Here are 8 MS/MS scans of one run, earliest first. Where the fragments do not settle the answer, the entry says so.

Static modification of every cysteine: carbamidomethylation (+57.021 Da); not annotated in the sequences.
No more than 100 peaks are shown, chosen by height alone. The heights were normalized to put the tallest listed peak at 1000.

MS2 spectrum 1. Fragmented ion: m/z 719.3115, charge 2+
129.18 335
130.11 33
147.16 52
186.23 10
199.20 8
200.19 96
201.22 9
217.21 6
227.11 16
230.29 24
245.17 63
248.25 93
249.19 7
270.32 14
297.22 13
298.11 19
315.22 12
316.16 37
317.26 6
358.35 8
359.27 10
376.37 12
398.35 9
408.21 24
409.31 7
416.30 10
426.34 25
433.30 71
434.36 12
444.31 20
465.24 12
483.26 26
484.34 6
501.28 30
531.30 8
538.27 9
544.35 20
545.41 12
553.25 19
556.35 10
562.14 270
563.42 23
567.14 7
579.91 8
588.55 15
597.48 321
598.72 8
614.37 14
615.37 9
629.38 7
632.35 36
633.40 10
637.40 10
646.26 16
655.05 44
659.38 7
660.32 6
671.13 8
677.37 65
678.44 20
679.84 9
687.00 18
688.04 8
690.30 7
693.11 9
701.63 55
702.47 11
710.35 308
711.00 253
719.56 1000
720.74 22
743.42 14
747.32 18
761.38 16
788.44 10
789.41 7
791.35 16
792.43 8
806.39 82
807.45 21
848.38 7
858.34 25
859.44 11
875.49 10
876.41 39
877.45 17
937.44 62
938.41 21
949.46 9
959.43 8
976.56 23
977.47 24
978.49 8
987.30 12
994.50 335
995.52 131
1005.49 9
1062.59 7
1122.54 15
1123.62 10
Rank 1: EDAKGMEDEGQTK
Match probability: 60%
Assignments: 646.26 (b12²⁺) | 553.25 (y10-NH3²⁺) | 858.34 (b8-H2O)

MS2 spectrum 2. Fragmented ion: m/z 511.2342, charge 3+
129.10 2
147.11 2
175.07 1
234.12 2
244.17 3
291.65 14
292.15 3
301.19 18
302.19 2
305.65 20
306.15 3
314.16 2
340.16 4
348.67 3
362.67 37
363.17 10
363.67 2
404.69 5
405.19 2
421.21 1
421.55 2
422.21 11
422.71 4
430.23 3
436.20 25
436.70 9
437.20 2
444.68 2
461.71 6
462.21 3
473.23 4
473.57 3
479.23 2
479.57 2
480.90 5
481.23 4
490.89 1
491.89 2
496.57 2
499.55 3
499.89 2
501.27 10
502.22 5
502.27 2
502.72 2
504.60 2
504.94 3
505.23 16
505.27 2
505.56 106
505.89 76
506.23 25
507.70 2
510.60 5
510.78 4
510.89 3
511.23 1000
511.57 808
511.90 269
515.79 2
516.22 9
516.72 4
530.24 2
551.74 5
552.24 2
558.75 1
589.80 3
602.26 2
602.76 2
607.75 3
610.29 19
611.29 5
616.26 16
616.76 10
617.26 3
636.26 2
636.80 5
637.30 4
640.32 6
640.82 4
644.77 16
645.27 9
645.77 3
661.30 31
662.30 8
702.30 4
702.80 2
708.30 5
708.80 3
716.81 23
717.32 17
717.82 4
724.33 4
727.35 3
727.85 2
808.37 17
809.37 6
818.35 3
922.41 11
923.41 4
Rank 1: VCRGHNFCAEGPK
Match probability: 99%
Precursor error: -0.8 ppm
Matched intensity: 95%
Order not shown by the fragments: none
Assignments: 147.11 (y1) | 244.17 (y2) | 301.19 (y3) | 430.23 (y4) | 501.27 (y5) | 661.30 (y6) | 808.37 (y7) | 404.69 (y7²⁺) | 922.41 (y8) | 461.71 (y8²⁺) | 530.24 (y9²⁺) | 558.75 (y10²⁺) | 636.80 (y11²⁺) | 716.81 (y12²⁺) | 473.23 (b4) | 610.29 (b5) | 305.65 (b5²⁺) | 724.33 (b6) | 362.67 (b6²⁺) | 436.20 (b7²⁺) | 516.22 (b8²⁺) | 551.74 (b9²⁺) | 616.26 (b10²⁺) | 644.77 (b11²⁺) | 129.10 (y1-H2O) | 708.30 (y12-NH3²⁺) | 507.70 (b8-NH3²⁺) | 607.75 (b10-NH3²⁺) | 636.26 (b11-NH3²⁺) | 505.23 (p-H2O³⁺) | 505.56 (p-NH3³⁺) | 511.23 (p³⁺) | 302.19 (y3 M+1) | 306.15 (b5²⁺ M+1) | 363.17 (b6²⁺ M+1) | 405.19 (y7²⁺ M+1) | 436.70 (b7²⁺ M+1) | 437.20 (b7²⁺ M+2) | 462.21 (y8²⁺ M+1) | 502.27 (y5 M+1) | 505.89 (p-NH3³⁺ M+1) | 506.23 (p-NH3³⁺ M+2) | 511.57 (p³⁺ M+1) | 511.90 (p³⁺ M+2) | 516.72 (b8²⁺ M+1) | 552.24 (b9²⁺ M+1) | 611.29 (b5 M+1) | 616.76 (b10²⁺ M+1) | 617.26 (b10²⁺ M+2) | 637.30 (y11²⁺ M+1) | 645.27 (b11²⁺ M+1) | 645.77 (b11²⁺ M+2) | 662.30 (y6 M+1) | 708.80 (y12-NH3²⁺ M+1) | 717.32 (y12²⁺ M+1) | 717.82 (y12²⁺ M+2) | 809.37 (y7 M+1) | 923.41 (y8 M+1)

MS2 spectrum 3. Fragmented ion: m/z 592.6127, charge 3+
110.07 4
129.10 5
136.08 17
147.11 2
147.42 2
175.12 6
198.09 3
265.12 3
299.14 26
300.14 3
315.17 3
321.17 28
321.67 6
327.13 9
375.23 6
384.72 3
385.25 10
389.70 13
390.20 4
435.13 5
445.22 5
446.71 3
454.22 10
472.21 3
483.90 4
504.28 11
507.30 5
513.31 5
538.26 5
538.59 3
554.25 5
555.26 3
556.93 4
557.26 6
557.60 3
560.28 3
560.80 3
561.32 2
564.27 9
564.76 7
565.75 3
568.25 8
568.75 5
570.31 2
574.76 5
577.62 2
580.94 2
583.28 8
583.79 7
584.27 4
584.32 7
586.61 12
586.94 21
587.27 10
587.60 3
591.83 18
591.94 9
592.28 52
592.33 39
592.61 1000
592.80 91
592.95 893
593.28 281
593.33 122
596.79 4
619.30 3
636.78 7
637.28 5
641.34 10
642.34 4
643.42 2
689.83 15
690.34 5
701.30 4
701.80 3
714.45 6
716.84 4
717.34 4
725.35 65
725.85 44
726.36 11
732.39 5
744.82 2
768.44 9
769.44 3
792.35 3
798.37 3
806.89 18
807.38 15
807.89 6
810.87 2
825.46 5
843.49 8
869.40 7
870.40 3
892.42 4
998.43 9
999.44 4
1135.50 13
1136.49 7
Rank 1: YYAWREEHHESIR
Match probability: 99%
Precursor error: -0.7 ppm
Matched intensity: 84%
Order not shown by the fragments: R5-E6
Assignments: 175.12 (y1) | 375.23 (y3) | 504.28 (y4) | 641.34 (y5) | 321.17 (y5²⁺) | 389.70 (y6²⁺) | 454.22 (y7²⁺) | 596.79 (y9²⁺) | 689.83 (y10²⁺) | 725.35 (y11²⁺) | 483.90 (y11³⁺) | 806.89 (y12²⁺) | 538.26 (y12³⁺) | 327.13 (b2) | 869.40 (b6) | 998.43 (b7) | 1135.50 (b8) | 568.25 (b8²⁺) | 636.78 (b9²⁺) | 701.30 (b10²⁺) | 744.82 (b11²⁺) | 445.22 (y7-H2O²⁺) | 716.84 (y11-NH3²⁺) | 798.37 (y12-NH3²⁺) | 792.35 (b12-H2O²⁺) | 299.14 (a2) | 586.61 (p-H2O³⁺) | 586.94 (p-NH3³⁺) | 592.61 (p³⁺) | 110.07 (imm H) | 136.08 (imm Y) | 300.14 (a2 M+1) | 321.67 (y5²⁺ M+1) | 390.20 (y6²⁺ M+1) | 538.59 (y12³⁺ M+1) | 568.75 (b8²⁺ M+1) | 587.27 (p-NH3³⁺ M+1) | 587.60 (p-NH3³⁺ M+2) | 592.95 (p³⁺ M+1) | 593.28 (p³⁺ M+2) | 637.28 (b9²⁺ M+1) | 642.34 (y5 M+1) | 690.34 (y10²⁺ M+1) | 701.80 (b10²⁺ M+1) | 717.34 (y11-NH3²⁺ M+1) | 725.85 (y11²⁺ M+1) | 726.36 (y11²⁺ M+2) | 807.38 (y12²⁺ M+1) | 807.89 (y12²⁺ M+2) | 870.40 (b6 M+1) | 999.44 (b7 M+1) | 1136.49 (b8 M+1)

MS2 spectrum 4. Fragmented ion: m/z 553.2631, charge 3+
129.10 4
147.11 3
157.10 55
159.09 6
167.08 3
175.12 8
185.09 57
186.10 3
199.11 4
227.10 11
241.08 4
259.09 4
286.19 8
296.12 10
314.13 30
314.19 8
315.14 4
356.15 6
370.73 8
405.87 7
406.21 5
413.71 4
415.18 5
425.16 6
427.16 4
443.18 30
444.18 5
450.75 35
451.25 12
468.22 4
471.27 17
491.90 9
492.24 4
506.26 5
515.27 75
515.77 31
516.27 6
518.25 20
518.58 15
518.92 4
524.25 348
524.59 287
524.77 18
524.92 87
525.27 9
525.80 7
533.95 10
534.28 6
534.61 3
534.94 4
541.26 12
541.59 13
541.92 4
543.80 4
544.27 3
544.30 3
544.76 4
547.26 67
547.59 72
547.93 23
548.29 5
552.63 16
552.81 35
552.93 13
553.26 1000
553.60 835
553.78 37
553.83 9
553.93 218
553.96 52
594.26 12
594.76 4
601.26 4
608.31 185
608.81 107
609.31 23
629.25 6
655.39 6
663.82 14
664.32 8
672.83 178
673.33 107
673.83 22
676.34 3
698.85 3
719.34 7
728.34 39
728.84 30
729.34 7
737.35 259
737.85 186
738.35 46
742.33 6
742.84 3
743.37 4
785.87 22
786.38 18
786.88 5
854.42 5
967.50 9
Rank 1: SPEEWECLRPAQR
Match probability: 99%
Precursor error: -0.2 ppm
Matched intensity: 92%
Order not shown by the fragments: P10-Q12
Assignments: 175.12 (y1) | 471.27 (y4) | 314.19 (y5²⁺) | 370.73 (y6²⁺) | 450.75 (y7²⁺) | 515.27 (y8²⁺) | 608.31 (y9²⁺) | 672.83 (y10²⁺) | 737.35 (y11²⁺) | 491.90 (y11³⁺) | 785.87 (y12²⁺) | 524.25 (y12³⁺) | 185.09 (b2) | 314.13 (b3) | 443.18 (b4) | 629.25 (b5) | 594.26 (b9²⁺) | 742.33 (b12²⁺) | 506.26 (y8-H2O²⁺) | 663.82 (y10-H2O²⁺) | 728.34 (y11-H2O²⁺) | 167.08 (b2-H2O) | 296.12 (b3-H2O) | 425.16 (b4-H2O) | 157.10 (a2) | 415.18 (a4) | 601.26 (a5) | 547.26 (p-H2O³⁺) | 553.26 (p³⁺) | 199.11 (int(PE-CO)) | 227.10 (int(PE)) | 241.08 (int(EE-H2O)) | 259.09 (int(EE)) | 356.15 (int(PEE)) | 159.09 (imm W) | 186.10 (b2 M+1) | 315.14 (b3 M+1) | 444.18 (b4 M+1) | 451.25 (y7²⁺ M+1) | 492.24 (y11³⁺ M+1) | 515.77 (y8²⁺ M+1) | 516.27 (y8²⁺ M+2) | 524.59 (y12³⁺ M+1) | 524.92 (y12³⁺ M+2) | 547.59 (p-H2O³⁺ M+1) | 547.93 (p-H2O³⁺ M+2) | 553.60 (p³⁺ M+1) | 553.93 (p³⁺ M+2) | 594.76 (b9²⁺ M+1) | 608.81 (y9²⁺ M+1) | 609.31 (y9²⁺ M+2) | 664.32 (y10-H2O²⁺ M+1) | 673.33 (y10²⁺ M+1) | 673.83 (y10²⁺ M+2) | 728.84 (y11-H2O²⁺ M+1) | 729.34 (y11-H2O²⁺ M+2) | 737.85 (y11²⁺ M+1) | 738.35 (y11²⁺ M+2) | 742.84 (b12²⁺ M+1) | 786.38 (y12²⁺ M+1) | 786.88 (y12²⁺ M+2)

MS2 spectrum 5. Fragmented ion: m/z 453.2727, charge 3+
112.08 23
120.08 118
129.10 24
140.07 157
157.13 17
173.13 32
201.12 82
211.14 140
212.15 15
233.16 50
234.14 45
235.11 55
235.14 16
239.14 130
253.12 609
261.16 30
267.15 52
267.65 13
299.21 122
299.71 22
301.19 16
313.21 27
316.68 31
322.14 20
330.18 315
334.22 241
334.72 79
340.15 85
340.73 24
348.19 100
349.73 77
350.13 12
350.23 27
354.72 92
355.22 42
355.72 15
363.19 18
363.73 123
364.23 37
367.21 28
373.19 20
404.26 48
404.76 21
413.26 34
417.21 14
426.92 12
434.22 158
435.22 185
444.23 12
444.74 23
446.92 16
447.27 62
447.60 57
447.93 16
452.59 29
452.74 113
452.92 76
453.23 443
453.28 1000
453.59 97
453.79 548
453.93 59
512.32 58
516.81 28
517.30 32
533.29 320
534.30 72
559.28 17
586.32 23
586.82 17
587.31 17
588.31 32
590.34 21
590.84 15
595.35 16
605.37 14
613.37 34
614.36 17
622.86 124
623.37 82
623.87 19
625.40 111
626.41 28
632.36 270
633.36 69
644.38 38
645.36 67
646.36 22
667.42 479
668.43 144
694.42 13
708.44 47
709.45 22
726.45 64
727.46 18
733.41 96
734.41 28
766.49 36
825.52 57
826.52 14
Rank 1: LGKVNITVVAESK
Match probability: 99%
Precursor error: -1.0 ppm
Matched intensity: 29%
Order not shown by the fragments: G2-K3, V4-N5, S12-K13
Assignments: 234.14 (y2) | 363.19 (y3) | 434.22 (y4) | 533.29 (y5) | 267.15 (y5²⁺) | 632.36 (y6) | 316.68 (y6²⁺) | 733.41 (y7) | 367.21 (y7²⁺) | 622.86 (y12²⁺) | 299.21 (b3) | 512.32 (b5) | 625.40 (b6) | 313.21 (b6²⁺) | 726.45 (b7) | 363.73 (b7²⁺) | 825.52 (b8) | 413.26 (b8²⁺) | 129.10 (y1-H2O) | 708.44 (b7-H2O) | 354.72 (b7-H2O²⁺) | 404.26 (b8-H2O²⁺) | 447.27 (p-H2O³⁺) | 267.65 (y5²⁺ M+1) | 355.22 (b7-H2O²⁺ M+1) | 355.72 (b7-H2O²⁺ M+2) | 364.23 (b7²⁺ M+1) | 404.76 (b8-H2O²⁺ M+1) | 447.60 (p-H2O³⁺ M+1) | 534.30 (y5 M+1) | 623.37 (y12²⁺ M+1) | 623.87 (y12²⁺ M+2) | 626.41 (b6 M+1) | 633.36 (y6 M+1) | 709.45 (b7-H2O M+1) | 727.46 (b7 M+1) | 734.41 (y7 M+1) | 826.52 (b8 M+1)

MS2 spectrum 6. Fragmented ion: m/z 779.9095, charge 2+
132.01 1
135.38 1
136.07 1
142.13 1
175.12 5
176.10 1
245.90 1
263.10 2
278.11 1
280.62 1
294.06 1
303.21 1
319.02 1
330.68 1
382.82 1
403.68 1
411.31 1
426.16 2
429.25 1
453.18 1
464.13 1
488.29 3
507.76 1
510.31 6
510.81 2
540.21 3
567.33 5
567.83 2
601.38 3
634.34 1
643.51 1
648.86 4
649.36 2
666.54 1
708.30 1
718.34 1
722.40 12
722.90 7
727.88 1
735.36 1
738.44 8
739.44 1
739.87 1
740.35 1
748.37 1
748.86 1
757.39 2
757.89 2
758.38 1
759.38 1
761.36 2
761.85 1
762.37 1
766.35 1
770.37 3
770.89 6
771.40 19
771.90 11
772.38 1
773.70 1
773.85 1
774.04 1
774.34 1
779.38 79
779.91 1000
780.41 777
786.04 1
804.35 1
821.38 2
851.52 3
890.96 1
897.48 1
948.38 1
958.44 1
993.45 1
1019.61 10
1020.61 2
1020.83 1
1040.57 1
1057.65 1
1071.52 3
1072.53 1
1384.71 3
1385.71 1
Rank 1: DFYNPAIHIGQKR
Match probability: 99%
Precursor error: -0.5 ppm
Matched intensity: 93%
Order not shown by the fragments: P5-A6, G10-Q11
Assignments: 175.12 (y1) | 303.21 (y2) | 488.29 (y4) | 601.38 (y5) | 738.44 (y6) | 851.52 (y7) | 1019.61 (y9) | 510.31 (y9²⁺) | 567.33 (y10²⁺) | 648.86 (y11²⁺) | 722.40 (y12²⁺) | 263.10 (b2) | 426.16 (b3) | 540.21 (b4) | 708.30 (b6) | 821.38 (b7) | 958.44 (b8) | 1071.52 (b9) | 1384.71 (b12) | 804.35 (b7-NH3) | 771.40 (p-NH3²⁺) | 779.91 (p²⁺) | 278.11 (int(YN)) | 136.07 (imm Y) | 510.81 (y9²⁺ M+1) | 649.36 (y11²⁺ M+1) | 722.90 (y12²⁺ M+1) | 739.44 (y6 M+1) | 771.90 (p-NH3²⁺ M+1) | 780.41 (p²⁺ M+1) | 1072.53 (b9 M+1) | 1385.71 (b12 M+1)

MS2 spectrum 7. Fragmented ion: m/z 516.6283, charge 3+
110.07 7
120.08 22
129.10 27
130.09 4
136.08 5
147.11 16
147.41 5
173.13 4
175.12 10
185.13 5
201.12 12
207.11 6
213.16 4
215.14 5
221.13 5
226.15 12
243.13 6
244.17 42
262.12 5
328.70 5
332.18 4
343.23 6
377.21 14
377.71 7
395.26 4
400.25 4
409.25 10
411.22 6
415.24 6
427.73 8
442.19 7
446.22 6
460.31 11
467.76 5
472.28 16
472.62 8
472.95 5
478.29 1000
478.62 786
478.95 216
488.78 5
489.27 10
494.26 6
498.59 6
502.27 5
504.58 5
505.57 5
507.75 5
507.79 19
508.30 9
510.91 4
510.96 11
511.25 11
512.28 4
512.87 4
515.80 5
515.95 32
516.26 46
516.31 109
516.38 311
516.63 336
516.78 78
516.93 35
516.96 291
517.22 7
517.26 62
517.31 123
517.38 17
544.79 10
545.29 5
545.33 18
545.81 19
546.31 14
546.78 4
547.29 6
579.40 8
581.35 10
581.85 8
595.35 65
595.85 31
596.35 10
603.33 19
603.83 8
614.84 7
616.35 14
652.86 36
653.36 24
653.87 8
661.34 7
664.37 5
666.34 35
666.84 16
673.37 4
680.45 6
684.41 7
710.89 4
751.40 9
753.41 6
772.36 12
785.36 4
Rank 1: DPRILVTHCLVPK
Match probability: 90%
Precursor error: -1.5 ppm
Matched intensity: 67%
Order not shown by the fragments: P2-V6
Assignments: 147.11 (y1) | 244.17 (y2) | 343.23 (y3) | 616.35 (y5) | 753.41 (y6) | 377.21 (y6²⁺) | 427.73 (y7²⁺) | 478.29 (y12³⁺) | 546.78 (b9²⁺) | 603.33 (b10²⁺) | 652.86 (b11²⁺) | 129.10 (y1-H2O) | 130.09 (y1-NH3) | 226.15 (y2-H2O) | 581.35 (y10-H2O²⁺) | 516.63 (p³⁺) | 110.07 (imm H) | 377.71 (y6²⁺ M+1) | 478.62 (y12³⁺ M+1) | 478.95 (y12³⁺ M+2) | 516.96 (p³⁺ M+1) | 581.85 (y10-H2O²⁺ M+1) | 603.83 (b10²⁺ M+1) | 653.36 (b11²⁺ M+1) | 653.87 (b11²⁺ M+2)

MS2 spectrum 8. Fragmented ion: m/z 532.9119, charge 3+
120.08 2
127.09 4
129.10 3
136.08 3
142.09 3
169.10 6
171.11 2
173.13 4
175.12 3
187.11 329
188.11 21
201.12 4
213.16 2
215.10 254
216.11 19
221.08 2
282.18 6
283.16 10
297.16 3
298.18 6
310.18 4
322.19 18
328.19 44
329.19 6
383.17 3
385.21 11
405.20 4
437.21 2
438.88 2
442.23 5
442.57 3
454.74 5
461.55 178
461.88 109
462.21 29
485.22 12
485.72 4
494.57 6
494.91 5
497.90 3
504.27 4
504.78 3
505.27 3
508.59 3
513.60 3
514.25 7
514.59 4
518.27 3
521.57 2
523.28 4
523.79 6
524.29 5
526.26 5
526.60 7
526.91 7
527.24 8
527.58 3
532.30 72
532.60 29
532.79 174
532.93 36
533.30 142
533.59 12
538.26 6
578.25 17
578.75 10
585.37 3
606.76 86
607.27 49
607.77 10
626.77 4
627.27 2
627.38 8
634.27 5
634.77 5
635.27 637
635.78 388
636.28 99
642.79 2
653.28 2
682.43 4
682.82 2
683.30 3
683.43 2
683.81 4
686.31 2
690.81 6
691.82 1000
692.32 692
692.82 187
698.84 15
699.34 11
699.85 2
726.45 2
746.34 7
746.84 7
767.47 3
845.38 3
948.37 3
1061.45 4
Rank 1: DVLGGWCRDSEFR
Match probability: 99%
Precursor error: -0.8 ppm
Matched intensity: 86%
Order not shown by the fragments: R8-D9, S10-E11
Assignments: 175.12 (y1) | 322.19 (y2) | 538.26 (y4) | 405.20 (y6²⁺) | 485.22 (y7²⁺) | 578.25 (y8²⁺) | 606.76 (y9²⁺) | 635.27 (y10²⁺) | 691.82 (y11²⁺) | 461.55 (y11³⁺) | 494.57 (y12³⁺) | 215.10 (b2) | 328.19 (b3) | 385.21 (b4) | 442.23 (b5) | 682.82 (y11-H2O²⁺) | 683.30 (y11-NH3²⁺) | 310.18 (b3-H2O) | 187.11 (a2) | 527.24 (p-NH3³⁺) | 171.11 (int(LG)) | 213.16 (int(VL)) | 120.08 (imm F) | 188.11 (a2 M+1) | 216.11 (b2 M+1) | 329.19 (b3 M+1) | 461.88 (y11³⁺ M+1) | 462.21 (y11³⁺ M+2) | 485.72 (y7²⁺ M+1) | 494.91 (y12³⁺ M+1) | 578.75 (y8²⁺ M+1) | 607.27 (y9²⁺ M+1) | 607.77 (y9²⁺ M+2) | 635.78 (y10²⁺ M+1) | 636.28 (y10²⁺ M+2) | 692.32 (y11²⁺ M+1) | 692.82 (y11²⁺ M+2)

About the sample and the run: Sample conditions: run type: standard. Frag. method: HCD. Sample: chemically synthesised peptides.